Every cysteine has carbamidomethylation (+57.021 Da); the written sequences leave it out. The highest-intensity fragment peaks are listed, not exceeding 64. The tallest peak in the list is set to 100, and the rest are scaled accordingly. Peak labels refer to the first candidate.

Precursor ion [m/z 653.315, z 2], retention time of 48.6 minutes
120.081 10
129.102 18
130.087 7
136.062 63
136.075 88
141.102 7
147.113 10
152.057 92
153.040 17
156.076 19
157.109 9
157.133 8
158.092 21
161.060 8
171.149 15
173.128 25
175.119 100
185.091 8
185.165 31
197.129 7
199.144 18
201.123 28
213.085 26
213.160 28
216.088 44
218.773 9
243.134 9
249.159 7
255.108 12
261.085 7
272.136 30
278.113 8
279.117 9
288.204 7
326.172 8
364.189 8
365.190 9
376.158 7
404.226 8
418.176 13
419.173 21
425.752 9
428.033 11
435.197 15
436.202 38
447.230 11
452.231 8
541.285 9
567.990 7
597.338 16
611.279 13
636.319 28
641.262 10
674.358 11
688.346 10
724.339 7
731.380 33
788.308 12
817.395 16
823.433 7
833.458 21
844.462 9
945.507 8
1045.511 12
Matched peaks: 120.08 [imm(F)]; 136.08 [imm(Y)]; 157.11 [y1-H2O]; 158.09 [y1-NH3]; 175.12 [y1]; 326.17 [int. PDI]; 404.23 [y3]; 541.29 [y4]; 688.35 [y5]; 817.40 [y6]; 1045.51 [y8]
What it could be:
* YPDIEFHQTR - very high
Modified residues: none | Intensity explained: 24% | Backbone bonds with an ion: 6 of 9 | Organism: Proteus mirabilis | Precursor neutral mass: 1304.615 Da | Order not shown by the fragments: Y1-P2, D3-I4, Q8-T9
Likely co-fragmented peptide: ALM[Oxidation]HGDM[Oxidation]PQTIGGGIGQSR (3+), giving 447.23 [y4]; 674.36 [y7]; 731.38 [y8]; 788.31 [b7]; 844.46 [y9]; 945.51 [y10]

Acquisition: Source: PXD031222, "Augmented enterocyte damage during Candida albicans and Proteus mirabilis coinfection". The study covers Candida albicans and Proteus mirabilis HI4320. Conditions of this sample: strain: HI4320; medium: KBM cell culture medium; treatment: none (unconditioned medium); time: 5 h. Proteins were subjected to digestion with trypsin. The experiment used Q Exactive HF as its mass spectrometer.